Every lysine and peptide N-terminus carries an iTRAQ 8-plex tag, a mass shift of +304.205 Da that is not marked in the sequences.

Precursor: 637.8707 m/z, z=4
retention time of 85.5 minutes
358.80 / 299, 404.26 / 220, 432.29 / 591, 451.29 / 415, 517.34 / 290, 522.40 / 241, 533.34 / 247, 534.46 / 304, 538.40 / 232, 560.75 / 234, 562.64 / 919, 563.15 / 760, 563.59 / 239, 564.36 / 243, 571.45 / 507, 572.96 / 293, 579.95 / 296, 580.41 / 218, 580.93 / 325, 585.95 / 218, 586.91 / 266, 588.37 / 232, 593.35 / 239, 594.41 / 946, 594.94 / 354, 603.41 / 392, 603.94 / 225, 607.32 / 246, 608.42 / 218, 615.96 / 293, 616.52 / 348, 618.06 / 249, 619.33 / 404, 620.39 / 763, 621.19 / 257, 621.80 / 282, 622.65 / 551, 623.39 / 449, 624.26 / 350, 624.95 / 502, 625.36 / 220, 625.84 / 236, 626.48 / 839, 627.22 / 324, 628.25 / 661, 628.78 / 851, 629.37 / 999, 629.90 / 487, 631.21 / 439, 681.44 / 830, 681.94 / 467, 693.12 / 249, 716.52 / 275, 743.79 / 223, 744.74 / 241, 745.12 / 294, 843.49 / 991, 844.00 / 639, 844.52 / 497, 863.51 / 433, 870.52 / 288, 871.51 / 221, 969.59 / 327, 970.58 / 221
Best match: GQILM[+15.9949]PNIGYGSNKK (confidence 0.90)
Modifications: oxidation on M5; Chemical formula: C92[13C]21H190N29[15N]3O31S; Theoretical neutral mass: 2547.4611 Da; Share of listed intensity explained: 17%; Bonds covered: 5 of 14; Residues whose order the peaks leave open: G1-I3, P6-I8, G9-K14
Identified fragments: 451.29 y1, 594.41 b8^2, 603.41 b3, 681.44 y7^2, 716.52 b4, 843.49 y10^2, 863.51 b5

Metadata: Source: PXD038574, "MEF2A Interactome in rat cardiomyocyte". The biological source of the sample is Rattus norvegicus. Sample details: strain: Sprague Dawley; material: primary neonatal cardiomyocytes; treatment: anti-Flag immunoprecipitation; medium: DMEM/F12 with 10% fetal bovine serum; mixed conditions: 3 Flag-MEF2A transfected and 3 non-transfected control IPs. The proteins were cleaved with trypsin. The fragmentation method was CID, and the measurements were made on Orbitrap Fusion. MS2 resolution: low (0.5 m/z tolerance).